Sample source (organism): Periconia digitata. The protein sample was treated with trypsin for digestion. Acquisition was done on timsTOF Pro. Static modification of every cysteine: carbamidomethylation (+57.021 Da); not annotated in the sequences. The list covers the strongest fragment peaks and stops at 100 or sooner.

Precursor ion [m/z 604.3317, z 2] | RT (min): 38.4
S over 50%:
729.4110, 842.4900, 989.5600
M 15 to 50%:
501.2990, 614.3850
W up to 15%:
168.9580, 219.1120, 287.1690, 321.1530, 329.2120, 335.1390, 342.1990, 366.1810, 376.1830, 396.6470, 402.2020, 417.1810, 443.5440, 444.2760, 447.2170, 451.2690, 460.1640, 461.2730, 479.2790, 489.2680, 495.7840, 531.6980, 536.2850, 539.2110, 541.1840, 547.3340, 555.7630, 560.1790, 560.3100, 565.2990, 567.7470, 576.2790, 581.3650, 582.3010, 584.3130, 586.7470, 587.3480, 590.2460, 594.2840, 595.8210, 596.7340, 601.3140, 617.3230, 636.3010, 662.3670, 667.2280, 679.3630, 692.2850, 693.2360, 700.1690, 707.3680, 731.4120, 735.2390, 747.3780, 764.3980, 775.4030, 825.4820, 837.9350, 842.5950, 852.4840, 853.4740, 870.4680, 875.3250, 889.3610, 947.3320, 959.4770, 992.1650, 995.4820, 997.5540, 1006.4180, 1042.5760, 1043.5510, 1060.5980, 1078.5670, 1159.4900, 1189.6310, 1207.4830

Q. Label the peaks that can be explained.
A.
m/z 444.2760: y4
m/z 501.2990: y5 +G
m/z 614.3850: y6 +I
m/z 729.4110: y7 +D
m/z 842.4900: y8 +L
m/z 989.5600: y9 +F
m/z 1060.5980: y10 +A
m/z 219.1120: b2 +FA
m/z 366.1810: b3 +F
m/z 594.2840: b5 +LD
m/z 707.3680: b6 +I
m/z 764.3980: b7 +G
m/z 329.2120: y3-H2O
m/z 825.4820: y8-NH3
m/z 1042.5760: y10-H2O
m/z 576.2790: b5-H2O
m/z 1043.5510: b10-H2O
m/z 595.8210: precursor-NH3++
m/z 342.1990: int LDI
m/z 376.1830: int FLD
m/z 489.2680: int FLDI

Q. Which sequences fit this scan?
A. FAFLDIGPLSK
Confidence in the match: confident

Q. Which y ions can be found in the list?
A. y4, y5, y6, y7, y8, y9 and y10.